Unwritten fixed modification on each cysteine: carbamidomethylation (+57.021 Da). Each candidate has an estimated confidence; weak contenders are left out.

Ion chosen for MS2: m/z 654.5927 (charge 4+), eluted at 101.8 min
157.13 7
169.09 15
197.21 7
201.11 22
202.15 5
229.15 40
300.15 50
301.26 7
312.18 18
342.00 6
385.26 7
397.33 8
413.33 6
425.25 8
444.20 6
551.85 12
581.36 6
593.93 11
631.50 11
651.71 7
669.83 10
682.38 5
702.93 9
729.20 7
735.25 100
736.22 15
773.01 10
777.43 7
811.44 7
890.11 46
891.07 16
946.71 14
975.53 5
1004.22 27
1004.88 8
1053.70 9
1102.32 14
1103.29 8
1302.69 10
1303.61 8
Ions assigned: 157.13 (y1-H2O), 201.11 (a2), 229.15 (b2), 300.15 (b3), 342.00 (y6(2+)), 385.26 (a4), 413.33 (b4), 444.20 (y4), 581.36 (y5), 593.93 (y16(3+)), 631.50 (y17(3+)), 651.71 (y12(2+)), 669.83 (y18(3+)), 682.38 (y6), 702.93 (y19(3+)), 735.25 (y20(3+)), 773.01 (y21(3+)), 811.44 (y7), 890.11 (y16(2+)), 946.71 (y17(2+)), 1004.22 (y18(2+)), 1053.70 (y19(2+)), 1102.32 (y20(2+)), 1302.69 (y12), 1303.61 (y12 13C)
Peptide matches:
- VEALPVDLPEHIASAS(fo)FETHAVVR, 0.55
- VEALPVDLPEHIAS(fo)ASFETHAVVR, 0.30
Protein: Vitellogenin 6 precursor (vtg6, A0A8M1NG90) | Location: 908-931

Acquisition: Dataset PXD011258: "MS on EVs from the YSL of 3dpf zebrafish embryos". The sample derives from Danio rerio. The protease here was trypsin. Spectra were recorded on LTQ Orbitrap using HCD fragmentation. Expect fragment mass errors of up to 0.5 m/z.